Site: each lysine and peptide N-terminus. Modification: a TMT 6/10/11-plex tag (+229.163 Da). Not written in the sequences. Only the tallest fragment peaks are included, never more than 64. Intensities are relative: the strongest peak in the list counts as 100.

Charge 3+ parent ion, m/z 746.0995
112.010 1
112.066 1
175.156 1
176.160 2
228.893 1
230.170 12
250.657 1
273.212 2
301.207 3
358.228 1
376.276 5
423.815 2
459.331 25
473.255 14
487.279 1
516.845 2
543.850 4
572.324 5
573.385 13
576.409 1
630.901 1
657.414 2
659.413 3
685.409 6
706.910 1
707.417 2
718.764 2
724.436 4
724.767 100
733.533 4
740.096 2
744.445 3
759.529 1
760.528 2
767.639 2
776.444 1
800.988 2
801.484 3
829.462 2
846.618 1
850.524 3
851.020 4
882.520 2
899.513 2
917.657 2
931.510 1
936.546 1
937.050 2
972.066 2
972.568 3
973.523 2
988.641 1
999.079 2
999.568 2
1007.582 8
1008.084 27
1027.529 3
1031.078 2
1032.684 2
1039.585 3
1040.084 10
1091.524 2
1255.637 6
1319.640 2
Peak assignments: 376.276 y1, 733.533 y2, 846.618 y3, 423.815 y3^2, 917.657 y4, 459.331 y4^2, 1032.684 y5, 516.845 y5^2, 573.385 y6^2, 630.901 y7^2, 776.444 y10^2, 882.520 y12^2, 301.207 b1, 358.228 b2, 473.255 b3, 572.324 b4, 685.409 b5, 829.462 b7, 1091.524 b9, 1319.640 b11, 744.445 y10-CH4SO^2, 850.524 y12-CH4SO^2, 1027.529 b9-CH4SO, 1255.637 b11-CH4SO, 273.212 a1, 657.414 a5, 724.767 precursor-CH4SO^3, 740.096 precursor-H2O^3, 230.170 whole tag, 851.020 y12-CH4SO^2 iso1
Proposed peptide: AGDVIGSM(ox)DLDAIKK
Conf.: 0.99
PTMs: oxidation on M8 | Calculated monoisotopic mass: 2235.2753 Da | Share of listed intensity explained: 69% | Cleavages seen: 13 of 14 | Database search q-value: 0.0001 | Measured neutral mass: 2235.277 Da | Residues the ladder does not order: G6-S7

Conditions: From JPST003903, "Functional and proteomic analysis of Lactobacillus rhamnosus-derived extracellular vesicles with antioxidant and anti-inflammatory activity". This one is from Lacticaseibacillus rhamnosus. Sample details: strain: BS-Pro-8 (KCTC 15876BP); material: bacterial vesicles (extracellular vesicles and cell-derived vesicles, pooled); method: TMT 6-plex, nano-LC C18, Orbitrap Exploris 480; tmt channels: extracellular vesicles and cell-derived vesicles. The digestion used trypsin. Precursor fragmentation: HCD.